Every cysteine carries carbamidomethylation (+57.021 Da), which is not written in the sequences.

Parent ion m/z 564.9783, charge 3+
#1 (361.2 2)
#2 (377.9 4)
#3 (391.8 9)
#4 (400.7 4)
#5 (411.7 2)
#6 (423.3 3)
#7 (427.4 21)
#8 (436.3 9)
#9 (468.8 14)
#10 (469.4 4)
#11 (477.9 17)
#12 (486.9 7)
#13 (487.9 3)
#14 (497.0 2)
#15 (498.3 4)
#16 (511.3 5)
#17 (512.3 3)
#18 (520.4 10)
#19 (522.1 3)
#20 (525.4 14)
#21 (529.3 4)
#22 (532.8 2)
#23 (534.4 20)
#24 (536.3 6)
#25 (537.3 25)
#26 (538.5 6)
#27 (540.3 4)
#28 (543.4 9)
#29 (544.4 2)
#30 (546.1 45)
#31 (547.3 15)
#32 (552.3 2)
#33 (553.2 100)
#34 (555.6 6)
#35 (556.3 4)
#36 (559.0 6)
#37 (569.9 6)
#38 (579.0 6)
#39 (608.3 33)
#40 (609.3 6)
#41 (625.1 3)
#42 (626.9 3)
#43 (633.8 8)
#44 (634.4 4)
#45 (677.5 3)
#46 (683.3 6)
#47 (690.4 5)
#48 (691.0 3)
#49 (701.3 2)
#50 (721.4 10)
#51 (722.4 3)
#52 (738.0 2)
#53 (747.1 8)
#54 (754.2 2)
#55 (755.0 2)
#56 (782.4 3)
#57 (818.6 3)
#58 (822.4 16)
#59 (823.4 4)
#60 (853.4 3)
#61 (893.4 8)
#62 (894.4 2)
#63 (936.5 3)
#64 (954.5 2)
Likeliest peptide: EALLHHVATIANTFR [confident, 99%]
Modified residues: none
Theoretical neutral mass: 1691.9107 Da
Mass error: +1.4 ppm
Intensity explained: 40%
Bonds covered: 9 of 14
Observed mass: 1691.913 Da
Specificity: one end was not made by the enzyme
Order not fixed by the main ion series: E1-L3, T13-R15
Assignments:
391.8	b7-H2O++
400.7	b7++
423.3	y3
427.4	b8-H2O++ or b4
436.3	b8++
477.9	b9-H2O++
534.4	b10-H2O++
537.3	y4
543.4	b10++
608.3	y5
609.3	y5 isotope
633.8	y11++
683.3	b6-H2O
690.4	y12++
701.3	b6
721.4	y6
722.4	y6 isotope
822.4	y7
823.4	y7 isotope
893.4	y8
894.4	y8 isotope
954.5	b9-H2O

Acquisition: How were the spectra acquired? On Orbitrap Fusion ETD, using CID. Fragments were measured at unit resolution, so match them within 0.5 m/z. Material: synthetic peptides.